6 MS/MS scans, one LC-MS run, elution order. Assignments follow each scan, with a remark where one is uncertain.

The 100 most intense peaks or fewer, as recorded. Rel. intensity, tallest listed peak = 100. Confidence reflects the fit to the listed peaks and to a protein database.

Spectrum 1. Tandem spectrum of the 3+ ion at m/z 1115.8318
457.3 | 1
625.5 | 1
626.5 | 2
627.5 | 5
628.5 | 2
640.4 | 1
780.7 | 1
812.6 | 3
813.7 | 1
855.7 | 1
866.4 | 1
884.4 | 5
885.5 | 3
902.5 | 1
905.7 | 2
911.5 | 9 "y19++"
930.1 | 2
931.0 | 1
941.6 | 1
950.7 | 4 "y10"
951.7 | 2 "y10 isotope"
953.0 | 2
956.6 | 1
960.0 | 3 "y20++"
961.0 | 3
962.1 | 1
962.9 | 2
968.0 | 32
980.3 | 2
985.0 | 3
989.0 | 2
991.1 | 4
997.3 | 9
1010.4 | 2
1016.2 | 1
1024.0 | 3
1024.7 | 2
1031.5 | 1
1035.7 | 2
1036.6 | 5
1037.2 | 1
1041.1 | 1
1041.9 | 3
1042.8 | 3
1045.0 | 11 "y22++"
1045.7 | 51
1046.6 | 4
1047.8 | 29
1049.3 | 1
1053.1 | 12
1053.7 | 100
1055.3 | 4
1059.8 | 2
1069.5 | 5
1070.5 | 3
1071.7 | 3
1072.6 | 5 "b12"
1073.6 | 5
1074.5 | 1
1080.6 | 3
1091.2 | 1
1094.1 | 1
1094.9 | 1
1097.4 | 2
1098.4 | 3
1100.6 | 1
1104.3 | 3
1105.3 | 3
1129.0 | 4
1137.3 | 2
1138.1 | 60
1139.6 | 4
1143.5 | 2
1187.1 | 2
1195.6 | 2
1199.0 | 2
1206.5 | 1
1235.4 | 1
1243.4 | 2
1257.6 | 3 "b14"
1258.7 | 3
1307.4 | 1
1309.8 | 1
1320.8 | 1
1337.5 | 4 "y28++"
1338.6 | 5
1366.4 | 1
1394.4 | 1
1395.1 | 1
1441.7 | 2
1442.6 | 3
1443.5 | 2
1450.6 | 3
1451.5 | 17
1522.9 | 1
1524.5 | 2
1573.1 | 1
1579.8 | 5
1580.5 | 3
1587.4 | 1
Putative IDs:
- GM[Oxidation]PGSP[Oxidation]GGP[Oxidation]GNDGKP[Oxidation]GPP[Oxidation]GSQGESGRP[Oxidation]GPP[Oxidation]GPSGPR: less likely
- GMP[Oxidation]GSP[Oxidation]GGP[Oxidation]GNDGKP[Oxidation]GPP[Oxidation]GSQGESGRP[Oxidation]GPPGP[Oxidation]SGPR: less likely
Positional isomers that this scan does not fully resolve.

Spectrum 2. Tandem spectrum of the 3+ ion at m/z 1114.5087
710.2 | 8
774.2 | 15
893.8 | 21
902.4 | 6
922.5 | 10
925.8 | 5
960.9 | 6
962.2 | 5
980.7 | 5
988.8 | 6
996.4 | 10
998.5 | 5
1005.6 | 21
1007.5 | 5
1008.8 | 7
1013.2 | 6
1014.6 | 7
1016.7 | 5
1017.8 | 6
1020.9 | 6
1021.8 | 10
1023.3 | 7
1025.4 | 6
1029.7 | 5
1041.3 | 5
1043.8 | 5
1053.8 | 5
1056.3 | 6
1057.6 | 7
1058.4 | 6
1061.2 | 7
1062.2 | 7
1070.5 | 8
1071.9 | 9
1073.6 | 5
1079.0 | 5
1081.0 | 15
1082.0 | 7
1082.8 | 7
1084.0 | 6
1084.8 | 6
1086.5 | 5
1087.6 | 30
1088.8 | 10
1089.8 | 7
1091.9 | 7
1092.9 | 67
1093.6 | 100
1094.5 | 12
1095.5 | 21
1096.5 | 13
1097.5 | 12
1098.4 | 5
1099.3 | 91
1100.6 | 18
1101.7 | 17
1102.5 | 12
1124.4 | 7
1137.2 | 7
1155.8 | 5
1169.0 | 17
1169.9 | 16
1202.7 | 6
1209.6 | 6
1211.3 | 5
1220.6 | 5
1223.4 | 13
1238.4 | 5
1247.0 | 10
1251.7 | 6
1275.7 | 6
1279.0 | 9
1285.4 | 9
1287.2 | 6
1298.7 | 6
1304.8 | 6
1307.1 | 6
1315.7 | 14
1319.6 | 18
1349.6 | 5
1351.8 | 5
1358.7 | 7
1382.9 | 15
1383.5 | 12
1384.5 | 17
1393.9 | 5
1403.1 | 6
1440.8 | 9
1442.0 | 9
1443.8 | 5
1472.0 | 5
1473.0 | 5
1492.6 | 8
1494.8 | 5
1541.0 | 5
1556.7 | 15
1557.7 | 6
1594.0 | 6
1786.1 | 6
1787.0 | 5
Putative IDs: unknown

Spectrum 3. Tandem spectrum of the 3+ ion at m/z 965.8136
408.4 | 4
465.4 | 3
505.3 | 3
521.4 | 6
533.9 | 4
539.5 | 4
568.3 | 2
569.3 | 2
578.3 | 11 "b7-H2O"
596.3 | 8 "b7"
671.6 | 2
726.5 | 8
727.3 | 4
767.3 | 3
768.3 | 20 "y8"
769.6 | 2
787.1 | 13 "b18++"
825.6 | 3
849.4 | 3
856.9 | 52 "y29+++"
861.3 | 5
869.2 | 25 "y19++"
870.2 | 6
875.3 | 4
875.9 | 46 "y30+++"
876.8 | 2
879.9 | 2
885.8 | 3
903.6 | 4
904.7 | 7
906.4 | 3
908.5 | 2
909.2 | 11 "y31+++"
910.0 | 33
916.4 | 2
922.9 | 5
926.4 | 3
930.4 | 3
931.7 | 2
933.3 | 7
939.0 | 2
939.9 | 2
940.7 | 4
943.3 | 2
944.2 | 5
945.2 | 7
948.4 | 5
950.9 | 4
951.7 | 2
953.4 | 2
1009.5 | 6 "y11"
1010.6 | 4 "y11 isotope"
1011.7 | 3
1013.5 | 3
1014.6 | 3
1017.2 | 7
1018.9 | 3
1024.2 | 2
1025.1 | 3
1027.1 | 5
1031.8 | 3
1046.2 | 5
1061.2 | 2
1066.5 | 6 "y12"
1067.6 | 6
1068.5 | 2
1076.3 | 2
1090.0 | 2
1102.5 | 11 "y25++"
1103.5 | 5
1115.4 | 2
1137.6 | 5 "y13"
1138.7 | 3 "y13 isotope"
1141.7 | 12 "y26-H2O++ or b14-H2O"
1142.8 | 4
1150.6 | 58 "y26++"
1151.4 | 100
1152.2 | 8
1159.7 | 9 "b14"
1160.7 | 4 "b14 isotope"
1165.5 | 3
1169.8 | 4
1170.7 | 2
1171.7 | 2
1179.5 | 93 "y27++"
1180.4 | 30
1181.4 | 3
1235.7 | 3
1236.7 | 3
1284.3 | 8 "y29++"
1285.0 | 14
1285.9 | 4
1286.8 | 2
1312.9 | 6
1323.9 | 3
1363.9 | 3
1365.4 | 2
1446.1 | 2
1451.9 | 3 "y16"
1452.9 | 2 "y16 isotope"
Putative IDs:
- GLTGPIGPP[Oxidation]GPAGAP[Oxidation]GDKGEAGPSGPP[Oxidation]GPTGAR: about even

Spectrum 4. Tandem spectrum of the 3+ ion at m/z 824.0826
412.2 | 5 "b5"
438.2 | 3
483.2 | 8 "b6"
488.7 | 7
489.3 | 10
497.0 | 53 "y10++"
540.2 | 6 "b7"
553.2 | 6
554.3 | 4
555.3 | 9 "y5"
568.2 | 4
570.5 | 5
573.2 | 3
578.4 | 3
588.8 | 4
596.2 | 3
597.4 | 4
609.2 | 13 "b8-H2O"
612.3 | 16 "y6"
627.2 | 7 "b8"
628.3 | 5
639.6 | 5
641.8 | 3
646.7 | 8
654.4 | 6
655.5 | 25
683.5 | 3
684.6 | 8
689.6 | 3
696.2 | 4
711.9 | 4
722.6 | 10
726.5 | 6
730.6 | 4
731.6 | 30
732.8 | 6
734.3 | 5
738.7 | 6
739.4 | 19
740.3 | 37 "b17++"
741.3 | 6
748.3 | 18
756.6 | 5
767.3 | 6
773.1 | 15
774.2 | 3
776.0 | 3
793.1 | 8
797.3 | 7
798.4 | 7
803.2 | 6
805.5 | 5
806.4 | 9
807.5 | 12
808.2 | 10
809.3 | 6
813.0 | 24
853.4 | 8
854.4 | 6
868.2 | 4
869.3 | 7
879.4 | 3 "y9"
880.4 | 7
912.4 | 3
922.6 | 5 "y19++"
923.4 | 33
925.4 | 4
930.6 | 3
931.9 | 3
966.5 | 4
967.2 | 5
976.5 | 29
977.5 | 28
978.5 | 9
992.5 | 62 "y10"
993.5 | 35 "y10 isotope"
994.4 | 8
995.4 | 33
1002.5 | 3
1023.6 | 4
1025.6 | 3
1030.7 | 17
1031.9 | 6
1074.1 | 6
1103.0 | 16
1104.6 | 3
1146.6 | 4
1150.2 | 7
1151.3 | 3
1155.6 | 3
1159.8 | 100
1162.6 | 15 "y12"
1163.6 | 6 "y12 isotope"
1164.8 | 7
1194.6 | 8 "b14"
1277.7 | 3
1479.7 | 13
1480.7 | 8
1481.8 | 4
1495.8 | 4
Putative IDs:
- GPP[Oxidation]GSAGSPGKDGLNGLP[Oxidation]GPIGPP[Oxidation]GP[Oxidation]R: less likely
- GPP[Oxidation]GSAGSPGKDGLNGLP[Oxidation]GPIGP[Oxidation]P[Oxidation]GPR: less likely
Positional isomers that this scan does not fully resolve.

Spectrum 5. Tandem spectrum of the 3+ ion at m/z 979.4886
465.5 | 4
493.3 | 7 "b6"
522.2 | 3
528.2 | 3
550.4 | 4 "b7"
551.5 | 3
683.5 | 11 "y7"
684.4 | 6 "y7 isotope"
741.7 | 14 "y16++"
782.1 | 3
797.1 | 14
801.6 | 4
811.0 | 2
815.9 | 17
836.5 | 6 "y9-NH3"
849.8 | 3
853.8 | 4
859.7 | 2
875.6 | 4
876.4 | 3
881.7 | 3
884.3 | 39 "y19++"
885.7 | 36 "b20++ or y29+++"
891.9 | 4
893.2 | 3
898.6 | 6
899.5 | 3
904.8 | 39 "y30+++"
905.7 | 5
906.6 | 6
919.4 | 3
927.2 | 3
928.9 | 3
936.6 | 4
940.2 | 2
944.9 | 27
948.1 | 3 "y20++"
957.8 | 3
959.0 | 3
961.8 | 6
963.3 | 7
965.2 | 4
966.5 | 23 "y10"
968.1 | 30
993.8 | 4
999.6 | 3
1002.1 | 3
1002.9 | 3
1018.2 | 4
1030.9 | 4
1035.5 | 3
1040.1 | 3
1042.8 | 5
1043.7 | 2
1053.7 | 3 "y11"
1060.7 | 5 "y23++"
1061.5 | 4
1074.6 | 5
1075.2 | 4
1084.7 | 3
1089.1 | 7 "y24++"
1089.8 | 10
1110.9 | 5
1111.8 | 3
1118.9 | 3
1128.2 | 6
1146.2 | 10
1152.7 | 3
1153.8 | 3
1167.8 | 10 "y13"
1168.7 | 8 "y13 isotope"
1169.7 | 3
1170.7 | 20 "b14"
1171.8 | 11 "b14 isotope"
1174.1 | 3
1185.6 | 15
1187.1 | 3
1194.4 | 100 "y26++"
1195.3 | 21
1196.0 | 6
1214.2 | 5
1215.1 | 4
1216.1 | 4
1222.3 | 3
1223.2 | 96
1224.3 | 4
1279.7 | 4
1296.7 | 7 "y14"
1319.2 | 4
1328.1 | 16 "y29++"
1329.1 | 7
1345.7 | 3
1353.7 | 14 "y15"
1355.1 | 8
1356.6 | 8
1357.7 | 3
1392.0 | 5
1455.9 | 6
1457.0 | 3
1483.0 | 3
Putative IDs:
- GPAGPIGPP[Oxidation]GPAGQP[Oxidation]GDKGEGGSP[Oxidation]GLP[Oxidation]GIAGPR: more likely than not

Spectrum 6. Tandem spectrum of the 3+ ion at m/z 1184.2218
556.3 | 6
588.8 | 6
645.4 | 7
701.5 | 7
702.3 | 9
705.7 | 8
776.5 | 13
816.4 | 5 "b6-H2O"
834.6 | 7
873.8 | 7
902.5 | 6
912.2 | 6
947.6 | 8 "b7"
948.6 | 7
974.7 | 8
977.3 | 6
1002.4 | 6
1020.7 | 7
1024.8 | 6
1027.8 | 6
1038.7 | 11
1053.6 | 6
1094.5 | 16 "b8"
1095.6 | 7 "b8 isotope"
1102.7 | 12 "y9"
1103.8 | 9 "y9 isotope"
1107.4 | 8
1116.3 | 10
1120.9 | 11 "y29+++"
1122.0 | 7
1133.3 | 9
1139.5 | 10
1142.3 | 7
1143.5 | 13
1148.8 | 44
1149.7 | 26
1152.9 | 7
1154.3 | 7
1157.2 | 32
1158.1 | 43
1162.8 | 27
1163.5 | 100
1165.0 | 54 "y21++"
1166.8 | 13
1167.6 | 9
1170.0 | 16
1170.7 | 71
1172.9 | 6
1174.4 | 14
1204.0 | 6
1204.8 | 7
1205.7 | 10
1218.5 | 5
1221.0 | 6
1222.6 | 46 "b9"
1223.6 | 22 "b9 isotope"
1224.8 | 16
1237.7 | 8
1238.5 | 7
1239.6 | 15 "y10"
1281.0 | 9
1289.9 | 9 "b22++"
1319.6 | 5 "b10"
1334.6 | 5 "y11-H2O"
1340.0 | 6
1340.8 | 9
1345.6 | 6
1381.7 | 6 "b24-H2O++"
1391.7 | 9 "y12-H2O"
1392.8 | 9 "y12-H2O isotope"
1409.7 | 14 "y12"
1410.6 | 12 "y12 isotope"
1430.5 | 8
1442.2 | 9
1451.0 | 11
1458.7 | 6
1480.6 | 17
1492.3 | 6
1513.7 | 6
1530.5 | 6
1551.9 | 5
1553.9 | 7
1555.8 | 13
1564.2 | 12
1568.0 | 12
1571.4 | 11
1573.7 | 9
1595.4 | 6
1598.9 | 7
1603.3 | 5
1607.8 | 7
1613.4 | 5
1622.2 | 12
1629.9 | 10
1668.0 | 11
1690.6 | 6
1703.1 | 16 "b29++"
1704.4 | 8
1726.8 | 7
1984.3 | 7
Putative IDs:
- [Carbamyl]-FRC[Carbamidomethyl]PETLFQPSFIGMESAGIHETTYNSIM[Oxidation]K: less likely

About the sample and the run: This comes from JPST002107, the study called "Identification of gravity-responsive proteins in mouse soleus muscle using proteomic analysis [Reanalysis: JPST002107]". Organism(s): Mus musculus. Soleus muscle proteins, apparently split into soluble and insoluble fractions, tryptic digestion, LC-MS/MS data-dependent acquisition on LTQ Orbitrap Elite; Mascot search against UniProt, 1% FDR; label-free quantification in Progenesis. Sample details: strain: C57BL/6J; material: soleus muscle; treatment: hypergravity. Protein cleavage by trypsin. The experiment used LTQ Orbitrap Elite as its mass spectrometer. Low-resolution MS/MS; allow 0.5 m/z on fragment masses.